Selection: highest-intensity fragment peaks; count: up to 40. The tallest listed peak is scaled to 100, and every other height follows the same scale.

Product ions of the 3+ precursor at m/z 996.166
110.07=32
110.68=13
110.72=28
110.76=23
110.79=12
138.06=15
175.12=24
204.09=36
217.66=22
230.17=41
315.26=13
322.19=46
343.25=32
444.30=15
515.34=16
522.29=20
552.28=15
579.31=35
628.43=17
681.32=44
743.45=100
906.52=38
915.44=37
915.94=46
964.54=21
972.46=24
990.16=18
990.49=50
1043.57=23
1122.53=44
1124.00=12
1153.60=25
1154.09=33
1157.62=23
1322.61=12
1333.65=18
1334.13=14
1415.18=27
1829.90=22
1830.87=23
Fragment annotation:
mz,ion
110.07,imm. H
175.12,y1
230.17,cleaved tag
315.26,a1
322.19,y2
343.25,b1
444.30,b2
515.34,b3
522.29,b7^2
552.28,y4
579.31,b8^2
628.43,b4
681.32,y5
743.45,b5
906.52,b6
915.44,y13^2
915.94,y13^2 iso1
972.46,y14^2
990.16,p-H2O^3
990.49,p-NH3^3
1043.57,b7
1122.53,y16^2
1153.60,y7
1157.62,b8
1322.61,y20^2
Call: [+229.1629]-LTALDYHNPTGFNC[+57.0215]K[+229.1629]DETEFR
Reliability: firm, 99%
Close rivals: none in contention
Mods: a TMT 6/10/11-plex tag on the N-terminus, carbamidomethylation on C14 and a TMT 6/10/11-plex tag on K15
Formula: C126[13C]8H202N32[15N]2O41S
Monoisotopic mass: 2985.4697 Da
Observed mass: 2985.476 Da
Order not fixed by the main ion series: P9-C14, K15-D16, T18-E19

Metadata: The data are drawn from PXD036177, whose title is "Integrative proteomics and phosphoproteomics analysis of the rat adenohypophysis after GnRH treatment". Derived from Rattus norvegicus. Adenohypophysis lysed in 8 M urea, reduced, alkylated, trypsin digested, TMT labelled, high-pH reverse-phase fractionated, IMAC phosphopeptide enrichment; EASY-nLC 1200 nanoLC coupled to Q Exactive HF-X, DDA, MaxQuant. Recorded for this sample: material: adenohypophysis; multiplexed conditions: negative control and GnRH (gonadorelin) treated. Enzyme: trypsin. MS2 fragmentation method: HCD.